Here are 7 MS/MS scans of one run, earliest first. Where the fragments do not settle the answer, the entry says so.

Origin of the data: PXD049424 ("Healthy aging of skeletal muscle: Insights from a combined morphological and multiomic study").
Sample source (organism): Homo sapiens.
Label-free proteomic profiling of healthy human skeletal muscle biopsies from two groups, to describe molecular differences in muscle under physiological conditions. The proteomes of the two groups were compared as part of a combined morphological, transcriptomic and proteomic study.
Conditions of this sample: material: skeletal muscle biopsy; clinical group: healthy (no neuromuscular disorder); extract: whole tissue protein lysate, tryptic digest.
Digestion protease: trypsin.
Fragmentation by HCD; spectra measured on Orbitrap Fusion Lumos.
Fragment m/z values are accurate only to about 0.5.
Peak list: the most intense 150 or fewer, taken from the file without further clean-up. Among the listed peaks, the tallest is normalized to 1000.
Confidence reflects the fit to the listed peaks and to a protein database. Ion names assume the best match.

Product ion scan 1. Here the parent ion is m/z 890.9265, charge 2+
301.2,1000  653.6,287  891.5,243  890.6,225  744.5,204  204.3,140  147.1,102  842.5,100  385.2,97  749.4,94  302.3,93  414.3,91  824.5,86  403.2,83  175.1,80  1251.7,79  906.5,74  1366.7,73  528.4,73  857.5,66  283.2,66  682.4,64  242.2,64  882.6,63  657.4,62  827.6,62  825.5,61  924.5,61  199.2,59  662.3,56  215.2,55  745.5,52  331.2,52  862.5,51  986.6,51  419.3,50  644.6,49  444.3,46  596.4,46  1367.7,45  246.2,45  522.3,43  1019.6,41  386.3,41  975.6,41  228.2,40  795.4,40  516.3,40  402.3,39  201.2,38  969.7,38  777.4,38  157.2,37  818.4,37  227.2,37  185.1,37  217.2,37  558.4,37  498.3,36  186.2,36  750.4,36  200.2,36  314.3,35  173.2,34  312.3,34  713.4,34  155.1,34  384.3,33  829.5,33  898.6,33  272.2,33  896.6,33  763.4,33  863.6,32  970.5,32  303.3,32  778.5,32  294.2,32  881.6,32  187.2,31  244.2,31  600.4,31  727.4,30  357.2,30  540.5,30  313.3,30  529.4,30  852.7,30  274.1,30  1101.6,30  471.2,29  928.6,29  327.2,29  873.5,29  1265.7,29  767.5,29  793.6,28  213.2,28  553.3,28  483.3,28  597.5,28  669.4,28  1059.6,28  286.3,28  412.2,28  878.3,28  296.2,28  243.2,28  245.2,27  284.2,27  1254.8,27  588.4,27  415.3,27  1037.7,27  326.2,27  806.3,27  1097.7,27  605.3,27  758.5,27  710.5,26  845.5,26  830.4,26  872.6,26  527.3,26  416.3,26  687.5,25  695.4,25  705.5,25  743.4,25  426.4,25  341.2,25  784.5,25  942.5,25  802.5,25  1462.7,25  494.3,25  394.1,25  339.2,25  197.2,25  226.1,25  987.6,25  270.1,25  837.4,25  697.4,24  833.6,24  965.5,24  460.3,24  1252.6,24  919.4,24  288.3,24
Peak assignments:
147.1  y1 +K
204.3  y2 +G
301.2  y3 +P
414.3  y4 +I
528.4  y5 +N
657.4  y6 +E
744.5  y7 +S
857.5  y8 +I
986.6  y9 +E
1265.7  y11 +KC[+47.9847]
403.2  b3 +EIC[+57.0215]
516.3  b4 +L
795.4  b6 +KC[+47.9847]
924.5  b7 +E
283.2  y3-H2O
727.4  y7-NH3
385.2  b3-H2O
498.3  b4-H2O
777.4  b6-H2O
906.5  b7-H2O
1019.6  b8-H2O
1462.7  b12-H2O
215.2  a2
415.3  y4 isotope
529.4  y5 isotope
745.5  y7 isotope
987.6  y9 isotope
Possible peptides: {"EIC[+57.0215]LKC[+47.9847]EISENIPGK": "strong, 90%"}

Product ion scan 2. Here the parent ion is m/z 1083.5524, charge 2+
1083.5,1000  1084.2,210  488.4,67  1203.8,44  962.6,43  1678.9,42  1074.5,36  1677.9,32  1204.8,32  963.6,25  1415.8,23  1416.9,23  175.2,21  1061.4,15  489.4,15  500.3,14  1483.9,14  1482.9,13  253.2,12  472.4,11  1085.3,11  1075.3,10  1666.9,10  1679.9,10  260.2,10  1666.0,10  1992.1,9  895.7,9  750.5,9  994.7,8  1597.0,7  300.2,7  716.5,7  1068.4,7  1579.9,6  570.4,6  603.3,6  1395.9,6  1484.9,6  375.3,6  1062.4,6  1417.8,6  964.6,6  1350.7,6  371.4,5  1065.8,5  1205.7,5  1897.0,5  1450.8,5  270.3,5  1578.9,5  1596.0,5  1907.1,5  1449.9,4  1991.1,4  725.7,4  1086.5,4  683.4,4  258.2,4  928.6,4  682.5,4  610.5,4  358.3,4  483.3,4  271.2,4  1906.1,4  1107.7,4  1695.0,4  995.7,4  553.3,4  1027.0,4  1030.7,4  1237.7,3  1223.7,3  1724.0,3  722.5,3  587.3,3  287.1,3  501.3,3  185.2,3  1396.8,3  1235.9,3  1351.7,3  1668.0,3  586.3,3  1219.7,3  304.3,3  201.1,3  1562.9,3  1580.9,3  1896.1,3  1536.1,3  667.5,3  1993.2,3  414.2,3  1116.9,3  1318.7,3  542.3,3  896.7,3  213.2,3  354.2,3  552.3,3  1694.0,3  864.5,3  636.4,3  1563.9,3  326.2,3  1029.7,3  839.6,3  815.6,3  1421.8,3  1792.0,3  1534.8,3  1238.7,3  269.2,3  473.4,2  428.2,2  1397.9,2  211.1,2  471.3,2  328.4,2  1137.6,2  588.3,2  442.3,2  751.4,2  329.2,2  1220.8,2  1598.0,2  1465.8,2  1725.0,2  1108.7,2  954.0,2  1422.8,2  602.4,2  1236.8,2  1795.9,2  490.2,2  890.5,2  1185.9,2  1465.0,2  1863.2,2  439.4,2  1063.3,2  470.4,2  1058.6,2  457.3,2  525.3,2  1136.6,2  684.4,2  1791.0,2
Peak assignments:
175.2  y1 +R
304.3  y2 +E
375.3  y3 +A
488.4  y4 +I
603.3  y5 +D
716.5  y6 +I
815.6  y7 +V
928.6  y8 +L
1029.7  y9 +T
1203.8  y11 +SS
1318.7  y12 +D
1415.8  y13 +P
1578.9  y14 +Y
1666.0  y15 +S
1896.1  y17 +TE
270.3  b2 +IR
371.4  b3 +T
500.3  b4 +E
587.3  b5 +S
750.5  b6 +Y
962.6  b8 +PD
1136.6  b10 +SS
1237.7  b11 +T
1350.7  b12 +L
1449.9  b13 +V
1562.9  b14 +I
1677.9  b15 +D
1791.0  b16 +I
1991.1  b18 +AE
358.3  y3-NH3
470.4  y4-H2O
471.3  y4-NH3
253.2  b2-NH3
483.3  b4-NH3
570.4  b5-NH3
1219.7  b11-H2O
472.4  a4
722.5  a6
1421.8  a13
1074.5  precursor-H2O²⁺
489.4  y4 isotope
501.3  b4 isotope
751.4  b6 isotope
963.6  b8 isotope
1204.8  y11 isotope
1220.8  b11-H2O isotope
1238.7  b11 isotope
1351.7  b12 isotope
1416.9  y13 isotope
1563.9  b14 isotope
1666.9  y15 isotope
1678.9  b15 isotope
1792.0  b16 isotope
Possible peptides: {"IRTESYPDSSTLVIDIAER as its M+1 isotope": "strong, 85%", "something unlisted": "very weak, 15%"}

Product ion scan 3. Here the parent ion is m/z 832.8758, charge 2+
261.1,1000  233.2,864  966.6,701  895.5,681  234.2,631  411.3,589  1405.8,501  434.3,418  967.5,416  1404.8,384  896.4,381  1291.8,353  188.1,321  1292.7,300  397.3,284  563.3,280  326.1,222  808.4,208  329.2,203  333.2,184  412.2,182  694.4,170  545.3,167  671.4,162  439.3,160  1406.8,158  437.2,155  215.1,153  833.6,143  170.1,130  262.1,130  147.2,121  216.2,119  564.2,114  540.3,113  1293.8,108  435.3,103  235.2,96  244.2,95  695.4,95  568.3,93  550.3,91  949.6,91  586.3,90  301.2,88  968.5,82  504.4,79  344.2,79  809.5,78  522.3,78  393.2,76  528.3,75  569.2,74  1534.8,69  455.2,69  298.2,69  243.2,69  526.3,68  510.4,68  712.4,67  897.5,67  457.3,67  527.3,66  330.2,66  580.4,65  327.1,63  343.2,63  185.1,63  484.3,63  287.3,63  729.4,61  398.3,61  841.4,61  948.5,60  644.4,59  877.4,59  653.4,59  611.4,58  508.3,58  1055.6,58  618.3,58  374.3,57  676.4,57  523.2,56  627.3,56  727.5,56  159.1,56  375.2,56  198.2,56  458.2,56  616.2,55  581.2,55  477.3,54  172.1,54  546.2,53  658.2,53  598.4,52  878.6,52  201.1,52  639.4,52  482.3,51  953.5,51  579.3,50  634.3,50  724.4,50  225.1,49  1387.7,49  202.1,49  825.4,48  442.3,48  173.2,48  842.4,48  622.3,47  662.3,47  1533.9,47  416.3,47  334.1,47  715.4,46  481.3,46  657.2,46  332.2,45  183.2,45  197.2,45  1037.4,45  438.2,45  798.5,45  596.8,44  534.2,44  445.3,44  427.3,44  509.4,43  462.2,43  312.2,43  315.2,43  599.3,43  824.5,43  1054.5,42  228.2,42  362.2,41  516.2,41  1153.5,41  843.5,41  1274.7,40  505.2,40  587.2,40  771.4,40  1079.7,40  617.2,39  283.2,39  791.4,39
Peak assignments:
147.2  y1 +K
234.2  y2 +S
333.2  y3 +V
434.3  y4 +T
563.3  y5 +E
694.4  y6 +M
808.4  y7 +N
895.5  y8 +S
966.6  y9 +A
540.3  y10²⁺ +L
1291.8  y12 +D[-18.0106]D
1404.8  y13 +I
1533.9  y14 +E
261.1  b2 +ME
374.3  b3 +I
586.3  b5 +D[-18.0106]D
416.3  y4-H2O
545.3  y5-H2O
676.4  y6-H2O
791.4  y7-NH3
877.4  y8-H2O
439.3  y8-H2O²⁺
948.5  y9-H2O
1387.7  y13-NH3
243.2  b2-H2O
244.2  b2-NH3
568.3  b5-H2O
953.5  b9-H2O
233.2  a2
671.4  a6
435.3  y4 isotope
546.2  y5-H2O isotope
564.2  y5 isotope
587.2  b5 isotope
695.4  y6 isotope
809.5  y7 isotope
896.4  y8 isotope
967.5  y9 isotope
1292.7  y12 isotope
Possible peptides: {"MEID[-18.0106]DLASNMETVSK": "weak, 45%", "MEIDD[-18.0106]LASNMETVSK": "weak, 45%"}
Localization is not certain.

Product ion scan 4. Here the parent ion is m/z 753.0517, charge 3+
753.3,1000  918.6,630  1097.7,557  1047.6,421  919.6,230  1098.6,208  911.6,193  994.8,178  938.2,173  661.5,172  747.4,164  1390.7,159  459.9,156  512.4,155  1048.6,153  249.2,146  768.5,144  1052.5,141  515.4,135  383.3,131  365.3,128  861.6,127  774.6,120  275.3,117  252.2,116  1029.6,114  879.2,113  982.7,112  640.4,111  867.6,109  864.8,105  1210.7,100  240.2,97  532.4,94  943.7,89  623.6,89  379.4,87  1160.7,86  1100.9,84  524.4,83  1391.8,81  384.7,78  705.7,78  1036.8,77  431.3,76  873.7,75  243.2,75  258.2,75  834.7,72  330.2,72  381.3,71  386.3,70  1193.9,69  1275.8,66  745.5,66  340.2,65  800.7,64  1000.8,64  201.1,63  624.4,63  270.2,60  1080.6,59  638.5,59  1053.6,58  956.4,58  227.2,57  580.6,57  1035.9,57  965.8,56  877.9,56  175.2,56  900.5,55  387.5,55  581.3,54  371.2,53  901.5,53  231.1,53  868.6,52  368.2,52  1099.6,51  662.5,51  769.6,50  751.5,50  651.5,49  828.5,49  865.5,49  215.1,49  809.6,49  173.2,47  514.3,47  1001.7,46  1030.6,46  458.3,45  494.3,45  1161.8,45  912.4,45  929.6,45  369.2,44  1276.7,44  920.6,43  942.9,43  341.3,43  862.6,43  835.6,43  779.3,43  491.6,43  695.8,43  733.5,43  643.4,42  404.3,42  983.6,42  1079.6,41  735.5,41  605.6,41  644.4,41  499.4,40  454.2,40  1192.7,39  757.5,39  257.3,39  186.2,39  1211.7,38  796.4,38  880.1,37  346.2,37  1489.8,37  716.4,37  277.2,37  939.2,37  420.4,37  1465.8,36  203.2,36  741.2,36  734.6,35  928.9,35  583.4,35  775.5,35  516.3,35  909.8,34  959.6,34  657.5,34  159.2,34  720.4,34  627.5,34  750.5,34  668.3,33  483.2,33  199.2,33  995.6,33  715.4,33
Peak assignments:
275.3  y2 +KK
404.3  y3 +E
532.4  y4 +Q
661.5  y5 +E
774.6  y6 +L
861.6  y7 +S
431.3  y7²⁺
918.6  y8 +G
459.9  y8²⁺
1047.6  y9 +E
524.4  y9²⁺
1160.7  y10 +L
1275.8  y11 +D
638.5  y11²⁺
1390.7  y12 +D
1489.8  y13 +V
745.5  y13²⁺
809.6  y14²⁺ +Q
873.7  y15²⁺ +Q
938.2  y16²⁺ +E
994.8  y17²⁺ +L
270.2  b2 +[+27.9949]-IK
383.3  b3 +L
512.4  b4 +E
640.4  b5 +Q
768.5  b6 +Q
867.6  b7 +V
982.7  b8 +D
1097.7  b9 +D
1210.7  b10 +L
643.4  y5-H2O
757.5  y6-NH3
252.2  b2-H2O
365.3  b3-H2O
750.5  b6-H2O
1079.6  b9-H2O
1192.7  b10-H2O
1465.8  b13-H2O
515.4  y4-NH3 or y9-H2O²⁺
747.4  precursor-H2O³⁺
662.5  y5 isotope
769.6  b6 isotope
775.5  y6 isotope
862.6  y7 isotope
868.6  b7 isotope
919.6  y8 isotope
983.6  b8 isotope
1048.6  y9 isotope
1098.6  b9 isotope
1161.8  y10 isotope
1211.7  b10 isotope
1276.7  y11 isotope
1391.8  y12 isotope
Possible peptides: {"[+27.9949]-IKLEQQVDDLEGSLEQEKK": "strong, 85%", "something unlisted": "very weak, 15%"}

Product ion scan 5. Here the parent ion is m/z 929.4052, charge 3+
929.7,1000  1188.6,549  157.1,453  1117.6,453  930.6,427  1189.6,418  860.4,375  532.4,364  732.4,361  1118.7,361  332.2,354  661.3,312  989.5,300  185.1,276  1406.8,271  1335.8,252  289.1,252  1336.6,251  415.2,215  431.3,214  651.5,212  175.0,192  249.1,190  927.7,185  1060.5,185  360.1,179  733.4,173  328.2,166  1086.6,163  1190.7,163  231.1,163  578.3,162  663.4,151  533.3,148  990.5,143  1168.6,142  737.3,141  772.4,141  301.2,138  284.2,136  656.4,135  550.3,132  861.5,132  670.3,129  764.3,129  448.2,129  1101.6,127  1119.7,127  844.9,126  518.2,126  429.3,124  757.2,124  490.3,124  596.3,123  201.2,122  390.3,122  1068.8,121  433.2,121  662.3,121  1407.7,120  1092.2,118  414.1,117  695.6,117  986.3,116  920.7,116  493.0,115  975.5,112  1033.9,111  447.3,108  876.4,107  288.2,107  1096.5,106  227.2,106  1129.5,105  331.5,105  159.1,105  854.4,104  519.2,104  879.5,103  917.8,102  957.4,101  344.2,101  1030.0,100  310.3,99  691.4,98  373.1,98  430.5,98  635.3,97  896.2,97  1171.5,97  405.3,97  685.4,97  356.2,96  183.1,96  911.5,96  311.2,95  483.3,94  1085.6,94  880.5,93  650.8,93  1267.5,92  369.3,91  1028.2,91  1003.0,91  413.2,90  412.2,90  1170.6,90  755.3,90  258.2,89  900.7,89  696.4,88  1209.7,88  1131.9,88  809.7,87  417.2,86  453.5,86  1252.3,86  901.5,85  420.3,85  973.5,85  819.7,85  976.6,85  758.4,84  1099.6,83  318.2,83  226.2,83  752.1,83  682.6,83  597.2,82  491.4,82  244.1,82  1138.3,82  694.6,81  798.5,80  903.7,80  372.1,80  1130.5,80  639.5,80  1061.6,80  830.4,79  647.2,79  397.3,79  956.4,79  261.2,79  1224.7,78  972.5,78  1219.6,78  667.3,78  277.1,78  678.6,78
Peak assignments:
175.0  y1 +R
289.1  y2 +N
360.1  y3 +A
431.3  y4 +A
532.4  y5 +T
661.3  y6 +E
732.4  y7 +A
860.4  y8 +Q
989.5  y9 +E
1060.5  y10 +A
1117.6  y11 +G
1188.6  y12 +A
1335.8  y13 +F
1406.8  y14 +A
772.4  y15²⁺ +H
1003.0  y18²⁺ +C[+47.9847]FY
185.1  b2 +AI
332.2  b3 +M[+15.9949]
433.2  b4 +T
596.3  b5 +Y
1028.2  b18²⁺
972.5  y9-NH3
1099.6  y11-H2O
578.3  b5-H2O
157.1  y1-H2O or a2
533.3  y5 isotope
662.3  y6 isotope
733.4  y7 isotope
861.5  y8 isotope
990.5  y9 isotope
1061.6  y10 isotope
1118.7  y11 isotope
1189.6  y12 isotope
1336.6  y13 isotope
1407.7  y14 isotope
Possible peptides: {"AIM[+15.9949]TYVSC[+47.9847]FYHAFAGAEQAETAANR": "strong, 85%", "something unlisted": "very weak, 15%"}

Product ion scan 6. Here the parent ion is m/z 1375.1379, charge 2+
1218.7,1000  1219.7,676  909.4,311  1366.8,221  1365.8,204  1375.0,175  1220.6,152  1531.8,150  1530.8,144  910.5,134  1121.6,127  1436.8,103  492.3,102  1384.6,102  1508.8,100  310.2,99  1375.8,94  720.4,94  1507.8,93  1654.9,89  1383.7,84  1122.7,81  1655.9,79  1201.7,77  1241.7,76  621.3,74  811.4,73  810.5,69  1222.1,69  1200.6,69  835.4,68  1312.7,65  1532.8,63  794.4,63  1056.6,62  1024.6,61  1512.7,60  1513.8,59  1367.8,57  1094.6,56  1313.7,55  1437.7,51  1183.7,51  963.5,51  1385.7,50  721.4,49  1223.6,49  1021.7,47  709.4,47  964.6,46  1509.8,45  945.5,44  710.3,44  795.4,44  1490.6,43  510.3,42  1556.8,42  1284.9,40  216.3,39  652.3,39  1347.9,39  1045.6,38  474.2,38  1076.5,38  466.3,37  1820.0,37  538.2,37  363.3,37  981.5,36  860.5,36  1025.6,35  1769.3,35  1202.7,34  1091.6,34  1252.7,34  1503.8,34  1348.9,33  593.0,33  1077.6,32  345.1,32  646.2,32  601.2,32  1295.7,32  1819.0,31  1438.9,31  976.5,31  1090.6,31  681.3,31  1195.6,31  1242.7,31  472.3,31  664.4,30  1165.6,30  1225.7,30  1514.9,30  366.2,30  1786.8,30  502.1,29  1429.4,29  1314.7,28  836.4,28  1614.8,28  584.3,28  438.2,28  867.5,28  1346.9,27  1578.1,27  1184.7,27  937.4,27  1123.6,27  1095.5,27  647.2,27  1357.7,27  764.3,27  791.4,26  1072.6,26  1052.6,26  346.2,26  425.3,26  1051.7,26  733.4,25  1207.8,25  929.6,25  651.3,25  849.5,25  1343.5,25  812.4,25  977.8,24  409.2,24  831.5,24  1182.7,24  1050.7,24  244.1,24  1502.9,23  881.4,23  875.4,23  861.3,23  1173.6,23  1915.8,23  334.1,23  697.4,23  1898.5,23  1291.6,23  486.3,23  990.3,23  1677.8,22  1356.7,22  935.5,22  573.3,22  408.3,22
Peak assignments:
310.2  y2 +YK
425.3  y3 +D
811.4  y7
1025.6  y9 +DV
1219.7  y11 +PP
1366.8  y12 +F
1508.8  y14 +AA
1786.8  y16 +MF
363.3  b3 +FSK
492.3  b4 +E
621.3  b5 +E
720.4  b6 +V
835.4  b7 +D
963.5  b8 +Q
1094.6  b9 +M
1241.7  b10 +F
1312.7  b11 +A
1383.7  b12 +A
1530.8  b13 +F
408.3  y3-NH3
1201.7  y11-H2O
945.5  b8-H2O
1076.5  b9-H2O
1223.6  b10-H2O
1295.7  b11-NH3
1365.8  b12-H2O
1512.7  b13-H2O
935.5  a8
721.4  b6 isotope
812.4  y7 isotope
836.4  b7 isotope
1095.5  b9 isotope
1220.6  y11 isotope
1242.7  b10 isotope
1313.7  b11 isotope
1367.8  y12 isotope
1509.8  y14 isotope
1531.8  b13 isotope
Possible peptides: {"FSKEEVDQMFAAFPPDVTGN[+0.9840]LDYK": "very weak, 30%", "FSKEEVDQMFAAFPPDVTGNLDYK as its M+1 isotope": "very weak, 10%", "something unlisted": "weak, 60%"}
A deamidated peptide is hard to tell from a heavier isotope of the unmodified one.

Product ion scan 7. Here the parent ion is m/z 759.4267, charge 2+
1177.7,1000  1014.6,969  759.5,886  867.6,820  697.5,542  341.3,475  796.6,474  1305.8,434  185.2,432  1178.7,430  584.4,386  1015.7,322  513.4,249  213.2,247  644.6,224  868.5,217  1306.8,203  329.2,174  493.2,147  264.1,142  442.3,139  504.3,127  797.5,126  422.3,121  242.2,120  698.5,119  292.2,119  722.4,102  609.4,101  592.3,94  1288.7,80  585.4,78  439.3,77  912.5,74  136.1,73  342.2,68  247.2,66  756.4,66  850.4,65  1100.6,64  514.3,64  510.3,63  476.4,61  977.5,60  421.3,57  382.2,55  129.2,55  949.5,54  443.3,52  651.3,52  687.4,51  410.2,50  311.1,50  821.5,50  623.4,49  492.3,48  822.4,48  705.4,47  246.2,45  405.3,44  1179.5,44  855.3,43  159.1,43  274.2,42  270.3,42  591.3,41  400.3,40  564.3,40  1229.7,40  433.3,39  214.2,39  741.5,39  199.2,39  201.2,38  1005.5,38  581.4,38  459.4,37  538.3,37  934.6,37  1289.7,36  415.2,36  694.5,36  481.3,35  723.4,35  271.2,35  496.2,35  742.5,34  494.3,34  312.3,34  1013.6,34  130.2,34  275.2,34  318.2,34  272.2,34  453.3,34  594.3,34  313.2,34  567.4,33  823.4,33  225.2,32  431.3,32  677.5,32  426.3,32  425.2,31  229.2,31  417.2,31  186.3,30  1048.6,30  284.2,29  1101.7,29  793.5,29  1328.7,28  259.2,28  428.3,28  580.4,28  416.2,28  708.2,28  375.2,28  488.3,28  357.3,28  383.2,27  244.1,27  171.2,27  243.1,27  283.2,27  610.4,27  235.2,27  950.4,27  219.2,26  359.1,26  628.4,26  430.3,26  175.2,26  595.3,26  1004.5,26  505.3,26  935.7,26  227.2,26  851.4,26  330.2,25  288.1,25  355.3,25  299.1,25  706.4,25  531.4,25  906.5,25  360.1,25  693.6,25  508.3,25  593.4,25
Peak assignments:
175.2  y1 +R
329.2  y3 +GD[-18.0106]
442.3  y4 +I
513.4  y5 +A
584.4  y6 +A
697.5  y7 +I
796.6  y8 +V
867.6  y9 +A
1014.6  y10 +F
1177.7  y11 +Y
1305.8  y12 +Q
213.2  b2 +VI
341.3  b3 +Q
504.3  b4 +Y
651.3  b5 +F
722.4  b6 +A
821.5  b7 +V
934.6  b8 +I
567.4  y6-NH3
1288.7  y12-NH3
644.6  y12-H2O²⁺
705.4  b6-NH3
185.2  a2
476.4  a4
623.4  a5
694.5  a6
136.1  immonium Y
443.3  y4 isotope
505.3  b4 isotope
514.3  y5 isotope
585.4  y6 isotope
698.5  y7 isotope
706.4  b6-NH3 isotope
723.4  b6 isotope
797.5  y8 isotope
868.5  y9 isotope
935.7  b8 isotope
1015.7  y10 isotope
1178.7  y11 isotope
1289.7  y12-NH3 isotope
1306.8  y12 isotope
Possible peptides: {"VIQYFAVIAAIGD[-18.0106]R": "strong, 85%", "something unlisted": "very weak, 15%"}